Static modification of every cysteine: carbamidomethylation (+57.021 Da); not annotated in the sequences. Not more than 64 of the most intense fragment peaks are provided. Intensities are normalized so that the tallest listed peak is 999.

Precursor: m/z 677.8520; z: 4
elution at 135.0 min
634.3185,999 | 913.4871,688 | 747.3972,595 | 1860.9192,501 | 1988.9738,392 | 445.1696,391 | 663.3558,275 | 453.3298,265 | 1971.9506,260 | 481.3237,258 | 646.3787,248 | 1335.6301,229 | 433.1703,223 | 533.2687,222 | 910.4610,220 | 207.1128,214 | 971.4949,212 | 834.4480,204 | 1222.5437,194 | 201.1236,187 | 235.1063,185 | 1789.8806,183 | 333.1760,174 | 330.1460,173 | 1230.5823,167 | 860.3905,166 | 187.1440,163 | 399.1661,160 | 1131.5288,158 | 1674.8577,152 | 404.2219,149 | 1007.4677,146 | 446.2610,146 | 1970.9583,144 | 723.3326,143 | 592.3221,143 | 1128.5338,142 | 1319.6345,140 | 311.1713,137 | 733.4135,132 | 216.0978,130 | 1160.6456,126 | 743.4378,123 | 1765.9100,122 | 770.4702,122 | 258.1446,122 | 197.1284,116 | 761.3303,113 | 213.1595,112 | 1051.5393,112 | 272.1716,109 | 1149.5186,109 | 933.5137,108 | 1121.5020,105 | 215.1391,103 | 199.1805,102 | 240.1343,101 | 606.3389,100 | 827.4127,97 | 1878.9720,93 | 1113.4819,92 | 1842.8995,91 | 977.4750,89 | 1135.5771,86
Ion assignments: a4 (453.3298) | b4 (481.3237) | y6 (723.3326) | y7 (860.3905) | b8 (913.4871) | y8 (1007.4677) | y9 (1121.5020) | y10 (1222.5437) | y11 (1335.6301)
Leading candidate: RKPVPGYDISFLITNFHTEQMSK 90%
PTMs: none
Chemical formula: C123H190N32O35S
Monoisotopic mass: 2707.3792 Da
Precursor mass error: -0.1 ppm
Intensity explained: 18%
Bond coverage: 8 of 22
From protein: Actin-related protein 2/3 complex subunit 4 (A0A5K4FDI4)
Residues: 104-126
Species: Schistosoma mansoni
Observed mass: 2707.379 Da
Stretches of unproven order: R1-V4, P5-D8, I9-L12, T18-K23
Probable co-eluting peptide: IAANHVLLNQHCSGHLIHTLESYQSLLGEK, 5+, precursor 677.35. Ions: y3 (333.1760) | y4 (446.2610) | b6 (606.3389) | y6 (646.3787) | b17 (1878.9720)

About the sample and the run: Taxon: Schistosoma mansoni. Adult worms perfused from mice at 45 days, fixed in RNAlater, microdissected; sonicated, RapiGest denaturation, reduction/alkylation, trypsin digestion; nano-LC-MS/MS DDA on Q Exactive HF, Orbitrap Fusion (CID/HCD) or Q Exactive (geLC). Experimental condition: material: male posterior third (back end); time: adult, 45 days after mouse infection; sex: male. Proteins were digested with trypsin.